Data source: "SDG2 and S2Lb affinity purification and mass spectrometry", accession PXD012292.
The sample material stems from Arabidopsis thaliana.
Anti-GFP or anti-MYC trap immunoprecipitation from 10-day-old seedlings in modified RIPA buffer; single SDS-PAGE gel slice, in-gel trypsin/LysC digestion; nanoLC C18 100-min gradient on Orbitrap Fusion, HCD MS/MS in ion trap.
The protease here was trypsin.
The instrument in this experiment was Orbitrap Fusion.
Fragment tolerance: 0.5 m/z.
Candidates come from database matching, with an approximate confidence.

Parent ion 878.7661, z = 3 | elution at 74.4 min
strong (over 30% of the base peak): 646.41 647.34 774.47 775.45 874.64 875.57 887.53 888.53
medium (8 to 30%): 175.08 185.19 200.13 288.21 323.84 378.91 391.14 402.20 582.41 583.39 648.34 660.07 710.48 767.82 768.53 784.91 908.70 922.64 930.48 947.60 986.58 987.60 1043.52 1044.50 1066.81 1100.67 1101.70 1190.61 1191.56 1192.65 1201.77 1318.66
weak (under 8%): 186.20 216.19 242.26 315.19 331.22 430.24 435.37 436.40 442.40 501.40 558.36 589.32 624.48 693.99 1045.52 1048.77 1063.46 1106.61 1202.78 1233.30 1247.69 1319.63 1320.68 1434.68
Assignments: 175.08 (y1), 288.21 (y2), 402.20 (y3), 646.41 (y5), 323.84 (y5²⁺), 774.47 (y6), 887.53 (y7), 986.58 (y8), 1100.67 (y9), 1201.77 (y10), 200.13 (b2), 930.48 (b8), 1190.61 (b10), 1247.69 (b11), 624.48 (b11²⁺), 1318.66 (b12), 660.07 (b12²⁺), 767.82 (b14²⁺), 874.64 (b16²⁺), 1043.52 (b9 or b19²⁺), 647.34 (y5 M+1), 775.45 (y6 M+1), 888.53 (y7 M+1), 987.60 (y8 M+1), 1101.70 (y9 M+1), 1202.78 (y10 M+1), 1319.63 (b12 M+1)
Peptide: AQEM(ox)FGHLLFGADTNVIQPM(ox)NIR - very strong, 99%
Mods: oxidation on M4 and oxidation on M20; Elemental formula: C115H180N32O35S2; Theoretical neutral mass: 2633.2730 Da; Precursor mass error: +1.3 ppm; Explained intensity: 65%; Cleavages seen: 14 of 22; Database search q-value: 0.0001; Neutral mass: 2633.276 Da; Stretches of unproven order: A1-Q2, E3-L8, L9-F10, P19-M20